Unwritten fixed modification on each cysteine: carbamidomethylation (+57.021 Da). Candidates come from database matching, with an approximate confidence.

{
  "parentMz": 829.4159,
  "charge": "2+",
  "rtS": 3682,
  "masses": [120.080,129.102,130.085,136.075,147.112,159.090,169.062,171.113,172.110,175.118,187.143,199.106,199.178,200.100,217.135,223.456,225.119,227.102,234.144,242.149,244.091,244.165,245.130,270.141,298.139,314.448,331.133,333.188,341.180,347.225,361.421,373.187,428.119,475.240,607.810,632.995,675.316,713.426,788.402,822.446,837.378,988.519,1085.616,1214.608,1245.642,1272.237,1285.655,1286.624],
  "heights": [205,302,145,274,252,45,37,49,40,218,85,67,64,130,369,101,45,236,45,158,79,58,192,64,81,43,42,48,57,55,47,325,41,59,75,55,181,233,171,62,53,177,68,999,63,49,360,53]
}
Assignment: MLQAPESILAEHYR
Certainty: very strong, 99%
Could also be: nothing close
Modifications: none; Formula: C73H116N20O22S; Theoretical neutral mass: 1656.8294 Da; Error: -7.3 ppm; Intensity explained: 61%; Protein match: Nucleoside diphosphate kinase, mitochondrial (Nme4, Q9WV84); Taxon: Mus musculus; Precursor neutral mass: 1656.817 Da; Order not shown by the fragments: M1-L2, P5-E6, S7-I8, A10-E11, H12-Y13
Peak annotations: 136.075 (imm(Y)); 175.118 (y1); 199.106 (internal PE-CO); 200.100 (internal QA); 217.135 (a2); 227.102 (internal PE); 242.149 (internal LQ); 245.130 (b2); 298.139 (internal APE); 373.187 (b3); 475.240 (y3); 607.810 (y10 2+); 675.316 (y5); 788.402 (y6); 988.519 (y8); 1214.608 (y10); 1285.655 (y11)

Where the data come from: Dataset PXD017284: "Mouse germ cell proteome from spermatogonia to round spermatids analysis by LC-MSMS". Sample: Mus musculus. Conditions of this sample: material: male germ cells; fraction: fraction 2. Protein digestion was performed with trypsin. The measurements used Q Exactive HF as the mass spectrometer and HCD for fragmentation.